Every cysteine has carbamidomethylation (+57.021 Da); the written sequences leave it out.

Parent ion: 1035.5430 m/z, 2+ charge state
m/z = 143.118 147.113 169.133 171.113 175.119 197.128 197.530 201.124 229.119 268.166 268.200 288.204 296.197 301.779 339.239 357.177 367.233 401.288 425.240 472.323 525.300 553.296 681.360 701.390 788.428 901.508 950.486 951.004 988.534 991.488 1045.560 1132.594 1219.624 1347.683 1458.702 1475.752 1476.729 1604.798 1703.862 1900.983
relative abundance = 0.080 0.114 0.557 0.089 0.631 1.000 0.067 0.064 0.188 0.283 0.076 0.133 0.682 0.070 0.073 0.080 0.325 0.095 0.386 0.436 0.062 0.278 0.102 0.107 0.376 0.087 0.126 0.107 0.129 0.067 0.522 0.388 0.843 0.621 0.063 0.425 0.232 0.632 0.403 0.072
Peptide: AVPVVEQQSSGSLSNDALIR
P(correct): 0.99
Lower-ranked matches: none
PTMs: none
Theoretical neutral mass: 2069.0753 Da
Intensity explained: 92%
Backbone bonds with an ion: 17 of 19
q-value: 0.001
Specificity: one end was not made by the enzyme
Stretches of unproven order: A1-V2, N15-D16
Interpreted peaks: y1 175.119; y2 288.204; y3 401.288; y4 472.323; y6 701.390; y7 788.428; y8 901.508; y9 988.534; y10 1045.560; y11 1132.594; y12 1219.624; y13 1347.683; y14 1475.752; y15 1604.798; y16 1703.862; y18++ 950.486; b2 171.113; b3 268.166; b4 367.233; y14-NH3 1458.702; a2 143.118; a4 339.239; int(VP-CO) 169.133; int(VP) 197.128; int(SL) 201.124; int(VE) 229.119; int(VPV) 296.197; int(VEQ) 357.177; int(PVVE) 425.240; int(PVVEQ) 553.296; int(PVVEQQ) 681.360

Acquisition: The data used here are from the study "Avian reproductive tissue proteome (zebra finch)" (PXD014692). Source species: Taeniopygia guttata. The study characterises the germline-restricted chromosome (GRC) of the zebra finch and tests whether GRC-linked gene paralogs are translated. Testes from seven males and ovaries from two females were analysed by gel-fractionated shotgun proteomics, searching for peptides specific to GRC-linked versus autosomal paralogs. The digesting enzyme was trypsin. MS/MS on Q Exactive, fragmentation by HCD.